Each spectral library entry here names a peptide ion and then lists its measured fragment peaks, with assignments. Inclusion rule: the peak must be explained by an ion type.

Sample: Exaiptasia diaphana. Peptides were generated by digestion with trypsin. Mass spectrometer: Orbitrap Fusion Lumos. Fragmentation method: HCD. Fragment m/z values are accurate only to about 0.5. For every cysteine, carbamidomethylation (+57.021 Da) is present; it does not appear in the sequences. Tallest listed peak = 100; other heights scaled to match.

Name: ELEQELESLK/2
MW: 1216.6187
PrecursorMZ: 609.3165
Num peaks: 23
129.1 71 y(1)-H2O
147.1 43 y(1)
215.2 100 a(2)
225.2 38 b(2)-H2O
242.2 16 y(2)-H2O
243.2 36 b(2)
260.2 17 y(2)
347.3 49 y(3)
354.3 28 b(3)-H2O
372.2 20 b(3)
458.3 20 y(4)-H2O
476.3 40 y(4)
482.3 24 b(4)-H2O
589.4 48 y(5)
700.4 17 y(6)-H2O
718.5 58 y(6)
719.5 25 y(6) isotope
846.5 42 y(7)
847.5 22 y(7) isotope
940.5 16 b(8)-H2O
957.5 24 y(8)-H2O
975.5 64 y(8)
976.5 34 y(8) isotope
Chance of being right: 99%